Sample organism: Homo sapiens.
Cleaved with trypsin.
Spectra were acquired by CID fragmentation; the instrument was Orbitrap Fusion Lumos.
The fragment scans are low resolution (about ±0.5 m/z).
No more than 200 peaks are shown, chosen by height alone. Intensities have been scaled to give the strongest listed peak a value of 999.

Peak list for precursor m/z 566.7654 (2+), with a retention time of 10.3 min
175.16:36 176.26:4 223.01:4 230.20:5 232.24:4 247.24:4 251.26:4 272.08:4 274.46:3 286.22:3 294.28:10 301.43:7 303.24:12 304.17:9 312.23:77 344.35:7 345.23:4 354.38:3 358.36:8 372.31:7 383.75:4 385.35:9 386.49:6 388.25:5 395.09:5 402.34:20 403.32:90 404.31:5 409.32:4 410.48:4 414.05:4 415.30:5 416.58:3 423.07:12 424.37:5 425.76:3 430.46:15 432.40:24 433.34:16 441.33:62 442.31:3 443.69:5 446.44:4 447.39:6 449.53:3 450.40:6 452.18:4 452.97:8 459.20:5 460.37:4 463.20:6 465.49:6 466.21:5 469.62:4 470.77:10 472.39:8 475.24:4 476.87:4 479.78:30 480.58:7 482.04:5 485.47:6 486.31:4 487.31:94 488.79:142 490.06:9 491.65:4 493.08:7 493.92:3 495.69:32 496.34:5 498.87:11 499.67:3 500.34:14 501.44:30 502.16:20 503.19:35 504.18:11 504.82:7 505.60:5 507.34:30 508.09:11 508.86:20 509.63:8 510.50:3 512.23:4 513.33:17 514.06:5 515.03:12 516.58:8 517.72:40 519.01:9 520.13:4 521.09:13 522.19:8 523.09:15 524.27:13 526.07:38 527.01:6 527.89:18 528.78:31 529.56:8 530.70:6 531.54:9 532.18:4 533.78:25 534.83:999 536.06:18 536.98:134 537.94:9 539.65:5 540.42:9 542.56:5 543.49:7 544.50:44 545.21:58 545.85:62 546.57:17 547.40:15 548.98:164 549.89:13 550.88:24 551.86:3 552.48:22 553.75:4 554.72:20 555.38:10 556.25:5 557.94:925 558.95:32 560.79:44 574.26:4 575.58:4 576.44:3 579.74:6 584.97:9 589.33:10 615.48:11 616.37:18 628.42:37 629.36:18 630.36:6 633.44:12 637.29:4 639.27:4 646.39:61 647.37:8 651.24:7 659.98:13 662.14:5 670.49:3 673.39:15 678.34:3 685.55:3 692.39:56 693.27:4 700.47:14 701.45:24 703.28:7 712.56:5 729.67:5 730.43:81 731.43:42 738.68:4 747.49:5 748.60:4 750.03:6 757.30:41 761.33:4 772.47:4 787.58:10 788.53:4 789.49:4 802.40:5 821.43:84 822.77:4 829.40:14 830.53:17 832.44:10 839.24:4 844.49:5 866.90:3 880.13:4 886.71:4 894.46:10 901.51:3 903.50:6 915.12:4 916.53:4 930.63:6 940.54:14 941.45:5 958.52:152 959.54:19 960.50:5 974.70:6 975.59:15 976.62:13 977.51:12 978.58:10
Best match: [TMT6plex]-AEM[Oxidation]DEHR
ID confidence: 0.95
Explained intensity: 28%
Bonds covered: 3 of 6
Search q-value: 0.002
Peaks accounted for: y1 (175.16) | y2 (312.23) | a2 (402.34) | y3 (441.33) | y3 13C (442.31) | parent-H2O(2+) (557.94) | b4 (692.39) | b4 13C (693.27) | b5 (821.43) | b6 (958.52) | b6 13C (959.54)